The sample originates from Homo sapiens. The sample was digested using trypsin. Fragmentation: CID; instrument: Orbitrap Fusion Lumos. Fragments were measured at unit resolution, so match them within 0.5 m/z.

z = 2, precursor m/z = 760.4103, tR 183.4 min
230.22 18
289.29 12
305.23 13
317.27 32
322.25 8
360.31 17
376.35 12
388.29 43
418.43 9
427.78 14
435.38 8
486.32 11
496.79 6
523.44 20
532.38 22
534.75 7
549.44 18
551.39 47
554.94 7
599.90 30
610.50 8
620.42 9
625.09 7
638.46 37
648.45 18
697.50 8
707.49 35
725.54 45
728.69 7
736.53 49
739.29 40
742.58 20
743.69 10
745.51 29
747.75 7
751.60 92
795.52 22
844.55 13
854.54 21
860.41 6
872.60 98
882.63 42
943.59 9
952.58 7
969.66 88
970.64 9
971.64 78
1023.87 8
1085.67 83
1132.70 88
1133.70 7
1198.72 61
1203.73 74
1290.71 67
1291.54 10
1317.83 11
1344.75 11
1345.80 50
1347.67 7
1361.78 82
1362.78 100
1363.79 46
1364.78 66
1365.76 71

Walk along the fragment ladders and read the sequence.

With a charge of 2+, the precursor at m/z 760.4103 amounts to 1518.806 Da as a neutral molecule.

y ions in order from the C-terminus, measured from water plus a proton (19.018):
y2 322.25: +303.23 = a mass that would fit F + R, or M(+15.99) + R
y3 435.38: +113.13 = L/I
y4 549.44: +114.06 = N
y5 648.45: +99.01 = V
y6 795.52: +147.07 = F
y7 882.63: +87.11 = S
y8 969.66: +87.03 = S
y9 1132.70: +163.04 = Y
y10 1203.73: +71.03 = A
Last y ion to MH+: 316.08 = S with the terminal +229.16

Take a proton (1.007) as the start and read the b series from the N-terminus:
b1 317.27: +316.26 = S with the terminal +229.16
b2 388.29: +71.02 = A
b3 551.39: +163.10 = Y
b4 638.46: +87.07 = S
b5 725.54: +87.08 = S
b6 872.60: +147.06 = F
b7 971.64: +99.04 = V
b8 1085.67: +114.03 = N
b9 1198.72: +113.05 = L/I
b10 1345.80: +147.08 = F
Taking water and the last b ion from MH+ leaves 156.00 = R

The matched peptide reads [+229.1629]-SAYSSFVNLFR and has a calculated mass of 1518.803 Da. Telling L from I takes more than these masses.

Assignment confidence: near certain, 99%
Annotation:
- 289.29: a1
- 305.23: y2-NH3
- 317.27: b1
- 322.25: y2
- 360.31: a2
- 388.29: b2
- 418.43: y3-NH3
- 435.38: y3
- 523.44: a3
- 532.38: y4-NH3
- 549.44: y4
- 551.39: b3
- 610.50: a4
- 620.42: b4-H2O
- 638.46: b4
- 648.45: y5
- 697.50: a5
- 707.49: b5-H2O
- 725.54: b5
- 751.60: precursor-H2O 2+
- 795.52: y6
- 844.55: a6
- 854.54: b6-H2O
- 872.60: b6
- 882.63: y7
- 943.59: a7
- 952.58: y8-NH3
- 969.66: y8
- 970.64: y8 13C
- 971.64: b7
- 1085.67: b8
- 1132.70: y9
- 1133.70: y9 13C
- 1198.72: b9
- 1203.73: y10
- 1317.83: a10
- 1345.80: b10